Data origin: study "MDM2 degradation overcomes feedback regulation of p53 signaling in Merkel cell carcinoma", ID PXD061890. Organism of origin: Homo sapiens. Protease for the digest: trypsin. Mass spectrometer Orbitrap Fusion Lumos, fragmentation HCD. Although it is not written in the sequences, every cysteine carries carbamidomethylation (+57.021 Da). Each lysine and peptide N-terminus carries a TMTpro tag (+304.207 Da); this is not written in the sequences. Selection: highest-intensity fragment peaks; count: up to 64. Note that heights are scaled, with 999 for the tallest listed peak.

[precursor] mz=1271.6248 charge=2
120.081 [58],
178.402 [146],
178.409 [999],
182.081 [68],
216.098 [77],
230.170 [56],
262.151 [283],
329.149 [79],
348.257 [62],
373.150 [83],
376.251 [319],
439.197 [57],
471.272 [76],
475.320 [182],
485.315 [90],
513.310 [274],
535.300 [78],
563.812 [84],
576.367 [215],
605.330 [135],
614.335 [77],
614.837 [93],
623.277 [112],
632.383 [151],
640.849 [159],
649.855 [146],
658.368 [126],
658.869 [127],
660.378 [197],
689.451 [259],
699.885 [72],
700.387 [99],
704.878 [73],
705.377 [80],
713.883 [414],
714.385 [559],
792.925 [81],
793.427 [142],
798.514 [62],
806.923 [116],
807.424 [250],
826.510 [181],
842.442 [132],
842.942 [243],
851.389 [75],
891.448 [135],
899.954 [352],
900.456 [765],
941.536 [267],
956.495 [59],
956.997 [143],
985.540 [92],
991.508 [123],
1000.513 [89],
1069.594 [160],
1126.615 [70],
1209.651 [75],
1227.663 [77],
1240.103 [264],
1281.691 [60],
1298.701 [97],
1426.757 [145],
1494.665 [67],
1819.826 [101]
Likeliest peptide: AVTLHDQGTAQWADLSSQFY
Match probability: 90%
PTMs: only the fixed ones; Formula: C108[13C]7H169N27[15N]2O36; Explained intensity: 48%; Cleavages seen: 17 of 19; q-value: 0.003; Source protein: Ubiquitin-like modifier-activating enzyme 1 (UBA1, P22314); Taxon: Homo sapiens; Precursor neutral mass: 2541.235 Da
Ion assignments: 714.385 is b(11)^2 M+1; 713.883 is b(11)^2; 899.954 is b(14)^2; 376.251 is b(1); 941.536 is b(6); 689.451 is b(4); 842.942 is b(13)^2 M+1; 576.367 is b(3); 475.320 is b(2); 826.510 is b(5); 1069.594 is b(7); 640.849 is b(10)-18^2; 649.855 is b(10)^2; 1426.757 is b(11); 891.448 is b(14)-17^2; 842.442 is b(13)^2; 991.508 is b(16)-17^2; 806.923 is b(12)^2; 1298.701 is b(10); 373.150 is internal WAD; 705.377 is b(11)-17^2; 329.149 is y(2); 1227.663 is b(9); 1209.651 is b(9)-18; 704.878 is b(11)-18^2; 1126.615 is b(8); 182.081 is y(1); 348.257 is a(1); 798.514 is a(5); 956.495 is b(15)^2; 120.081 is imm. F; 439.197 is y(3)-18